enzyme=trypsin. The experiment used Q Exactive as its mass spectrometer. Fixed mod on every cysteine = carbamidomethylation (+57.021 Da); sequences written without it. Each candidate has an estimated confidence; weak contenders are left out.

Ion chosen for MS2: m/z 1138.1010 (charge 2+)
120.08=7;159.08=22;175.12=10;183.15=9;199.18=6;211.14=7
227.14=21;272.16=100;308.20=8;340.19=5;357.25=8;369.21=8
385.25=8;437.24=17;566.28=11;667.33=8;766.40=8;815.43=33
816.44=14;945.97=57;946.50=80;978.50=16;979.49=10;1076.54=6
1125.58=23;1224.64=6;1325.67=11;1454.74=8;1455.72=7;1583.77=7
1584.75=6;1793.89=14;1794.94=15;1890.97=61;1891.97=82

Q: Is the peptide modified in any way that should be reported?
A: Modifications to report: none.

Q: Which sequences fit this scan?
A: SALIPPLEETVFYPSPYPVR 99%

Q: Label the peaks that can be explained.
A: imm F = 120.08; b2 = 159.08; y1 = 175.12; IP-CO internal = 183.15; IP internal = 211.14; b3 = 272.16; IPP internal = 308.20; PLE internal = 340.19; a4 = 357.25; b4 = 385.25; PPLE internal = 437.24; PPLEE internal = 566.28; PPLEET internal = 667.33; y7 = 815.43; y16++ = 945.97; y8 = 978.50; y9 = 1125.58; y10 = 1224.64; y11 = 1325.67; y12 = 1454.74; y13 = 1583.77; y15 = 1793.89; y16 = 1890.97; y16 iso1 = 1891.97

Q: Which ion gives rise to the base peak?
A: mz=272.16; ion=b3; description=the first 3 residues (SAL), charge 1+